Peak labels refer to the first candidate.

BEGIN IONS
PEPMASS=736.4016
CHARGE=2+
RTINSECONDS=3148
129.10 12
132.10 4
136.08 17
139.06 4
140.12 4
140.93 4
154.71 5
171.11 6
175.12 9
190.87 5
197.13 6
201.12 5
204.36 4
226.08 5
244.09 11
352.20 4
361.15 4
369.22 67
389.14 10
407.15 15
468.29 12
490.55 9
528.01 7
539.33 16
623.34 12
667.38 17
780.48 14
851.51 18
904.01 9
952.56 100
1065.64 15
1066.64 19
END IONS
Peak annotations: y1+ = 175.12; y3+ = 369.22; y4+ = 468.29; y5+ = 539.33; y6+ = 667.38; y7+ = 780.48; y8+ = 851.51; y9+ = 952.56; y10+ = 1065.64; b2+ = 244.09; b3+ = 407.15; y3-NH3+ = 352.20; b2-H2O+ = 226.08; b3-H2O+ = 389.14; AV internal = 171.11; VP internal = 197.13; Y immonium = 136.08; y10+ iso1 = 1066.64
What it could be:
1. ENYITALQAVPPR (0.99)
Chemical formula: C66H106N18O20; Error: +3.8 ppm; Bond coverage: 10 of 12; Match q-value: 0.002; Protein match: Amyloid-beta precursor protein (APP, P05067); Residues: 474-486; Residues whose order the peaks leave open: E1-N2

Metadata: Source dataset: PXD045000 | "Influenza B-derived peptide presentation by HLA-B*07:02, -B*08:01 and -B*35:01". Organism of origin: Homo sapiens. Experimental condition: strain: C1R.B*07:02; material: B-lymphoblastoid cells; genotype: transfected with HLA-B*07:02; treatment: uninfected; extract: HLA class I peptides immunopurified with W6/32 antibody; fraction: pool 9. Undigested sample; no protease applied. Source instrument: Q Exactive.